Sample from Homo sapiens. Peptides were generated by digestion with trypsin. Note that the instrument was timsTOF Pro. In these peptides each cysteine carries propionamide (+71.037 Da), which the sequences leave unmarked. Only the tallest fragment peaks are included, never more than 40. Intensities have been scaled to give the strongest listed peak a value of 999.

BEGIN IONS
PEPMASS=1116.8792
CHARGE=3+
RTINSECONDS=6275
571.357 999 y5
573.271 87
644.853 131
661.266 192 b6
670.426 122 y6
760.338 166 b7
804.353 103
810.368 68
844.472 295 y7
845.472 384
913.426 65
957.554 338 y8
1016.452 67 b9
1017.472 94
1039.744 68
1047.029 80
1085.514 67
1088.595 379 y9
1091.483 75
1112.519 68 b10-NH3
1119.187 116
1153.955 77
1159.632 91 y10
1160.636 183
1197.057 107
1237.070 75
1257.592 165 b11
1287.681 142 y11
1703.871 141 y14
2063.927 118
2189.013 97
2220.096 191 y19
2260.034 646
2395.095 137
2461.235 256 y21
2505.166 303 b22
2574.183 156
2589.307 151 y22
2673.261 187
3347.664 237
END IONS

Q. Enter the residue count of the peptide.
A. Length: 29 residues.

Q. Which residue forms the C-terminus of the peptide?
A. That is arginine (R).

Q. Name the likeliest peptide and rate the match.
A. DLTSEDVQQLQSMLGCELQAMLCVPVISR
Conf.: 0.99
Competing matches: nothing close